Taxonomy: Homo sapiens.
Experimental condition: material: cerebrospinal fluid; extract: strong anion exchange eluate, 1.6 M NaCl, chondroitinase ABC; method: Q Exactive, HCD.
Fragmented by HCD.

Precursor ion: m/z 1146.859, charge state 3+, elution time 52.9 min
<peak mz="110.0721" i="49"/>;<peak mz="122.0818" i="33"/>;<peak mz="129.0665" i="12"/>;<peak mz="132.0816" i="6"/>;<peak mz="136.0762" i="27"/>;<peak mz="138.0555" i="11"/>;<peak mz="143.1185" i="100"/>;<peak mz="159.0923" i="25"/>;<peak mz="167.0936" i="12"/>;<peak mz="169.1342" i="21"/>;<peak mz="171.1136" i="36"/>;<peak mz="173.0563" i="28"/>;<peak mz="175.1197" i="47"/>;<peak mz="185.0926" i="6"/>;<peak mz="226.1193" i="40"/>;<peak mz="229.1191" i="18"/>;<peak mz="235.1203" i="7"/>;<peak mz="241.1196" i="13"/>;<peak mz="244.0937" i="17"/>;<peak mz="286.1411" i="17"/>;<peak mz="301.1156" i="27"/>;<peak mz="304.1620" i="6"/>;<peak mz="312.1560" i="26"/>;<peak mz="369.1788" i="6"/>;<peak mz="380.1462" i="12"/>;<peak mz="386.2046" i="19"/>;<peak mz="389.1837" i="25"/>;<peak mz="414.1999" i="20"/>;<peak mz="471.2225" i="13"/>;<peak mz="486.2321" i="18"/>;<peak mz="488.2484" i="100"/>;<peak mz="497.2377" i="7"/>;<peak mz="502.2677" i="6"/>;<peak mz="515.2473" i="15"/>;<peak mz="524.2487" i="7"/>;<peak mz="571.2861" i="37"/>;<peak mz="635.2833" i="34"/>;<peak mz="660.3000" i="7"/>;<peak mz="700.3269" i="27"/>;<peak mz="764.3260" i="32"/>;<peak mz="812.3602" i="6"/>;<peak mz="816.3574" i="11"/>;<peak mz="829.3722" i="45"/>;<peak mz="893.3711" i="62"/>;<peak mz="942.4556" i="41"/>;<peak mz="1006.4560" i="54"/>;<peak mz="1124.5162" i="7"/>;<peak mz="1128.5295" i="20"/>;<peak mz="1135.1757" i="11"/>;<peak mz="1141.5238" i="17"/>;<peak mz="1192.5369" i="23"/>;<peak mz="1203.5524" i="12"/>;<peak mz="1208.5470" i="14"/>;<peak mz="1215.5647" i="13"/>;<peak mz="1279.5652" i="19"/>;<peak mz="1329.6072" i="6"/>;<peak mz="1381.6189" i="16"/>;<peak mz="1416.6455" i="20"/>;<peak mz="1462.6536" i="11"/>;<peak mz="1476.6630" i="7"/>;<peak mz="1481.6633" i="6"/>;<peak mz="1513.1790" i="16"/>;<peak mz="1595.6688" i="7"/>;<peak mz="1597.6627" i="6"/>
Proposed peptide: GLDGATYDLEGHPQYLLDSNSWIEEM[Oxidation]PSER [0.90]
Modified residues: oxidation on M26
Theoretical neutral mass: 3437.5358 Da
Measured neutral mass: 3437.555 Da
Order taken from the database: G1-L2, G4-A5, Y7-L17, D18-N20, P27-S28
Assigned peaks:
y4: 488.2484
a2: 143.1185
y7: 893.3711
y8: 1006.4560
Imm-H: 110.0721
y1: 175.1197
y7-CH4SO: 829.3722
y8-CH4SO: 942.4556
int PQ: 226.1193
y5-CH4SO: 571.2861
b2: 171.1136
y5: 635.2833
y6: 764.3260
int DG: 173.0563
y6-CH4SO: 700.3269
Imm-Y: 136.0762
int PQY: 389.1837
Imm-W: 159.0923
y9: 1192.5369
y12-CH4SO: 1416.6455
b5: 414.1999
y9-CH4SO: 1128.5295
y10: 1279.5652
a5: 386.2046
int LD: 229.1191
b3: 286.1411
int DGA: 244.0937
y25^2+: 1513.1790
b6: 515.2473
b22-NH3^2+: 1208.5470
y4-NH3: 471.2225
y10-CH4SO: 1215.5647
int TYD: 380.1462
int GA: 129.0665
y24^2+: 1462.6536
b7-H2O: 660.3000
b6-H2O: 497.2377
int HP: 235.1203
y13: 1595.6688
y2: 304.1620
int PS: 185.0926
b24-NH3^2+: 1329.6072
int PQYL: 502.2677